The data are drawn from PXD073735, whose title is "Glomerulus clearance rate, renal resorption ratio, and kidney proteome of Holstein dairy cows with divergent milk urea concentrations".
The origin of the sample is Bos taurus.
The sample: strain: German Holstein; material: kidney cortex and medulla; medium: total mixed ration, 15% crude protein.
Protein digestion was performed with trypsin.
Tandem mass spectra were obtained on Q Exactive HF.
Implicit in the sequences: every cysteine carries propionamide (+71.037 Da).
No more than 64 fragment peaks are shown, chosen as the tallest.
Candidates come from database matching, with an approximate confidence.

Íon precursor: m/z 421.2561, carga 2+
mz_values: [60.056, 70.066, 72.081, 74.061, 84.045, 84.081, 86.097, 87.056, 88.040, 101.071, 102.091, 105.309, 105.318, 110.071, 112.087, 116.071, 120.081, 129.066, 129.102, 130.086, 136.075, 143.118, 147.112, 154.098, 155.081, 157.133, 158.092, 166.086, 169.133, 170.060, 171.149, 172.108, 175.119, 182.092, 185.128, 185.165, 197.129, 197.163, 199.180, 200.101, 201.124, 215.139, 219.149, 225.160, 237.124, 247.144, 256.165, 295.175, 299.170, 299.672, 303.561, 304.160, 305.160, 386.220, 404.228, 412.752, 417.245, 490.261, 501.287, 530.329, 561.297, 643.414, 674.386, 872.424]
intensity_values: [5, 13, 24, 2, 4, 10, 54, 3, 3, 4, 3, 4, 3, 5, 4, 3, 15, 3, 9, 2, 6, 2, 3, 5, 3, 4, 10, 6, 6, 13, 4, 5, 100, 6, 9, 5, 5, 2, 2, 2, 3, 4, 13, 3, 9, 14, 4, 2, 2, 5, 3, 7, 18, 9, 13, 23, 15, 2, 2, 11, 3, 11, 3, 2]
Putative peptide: VFGLHLR (likely, 75%)
What each peak is:
72.081 imm. V
86.097 imm. L/I
110.071 imm. H
112.087 imm. R-NH3
120.081 imm. F
158.092 y1-NH3
175.119 y1
219.149 a2
247.144 b2
304.160 b3
417.245 b4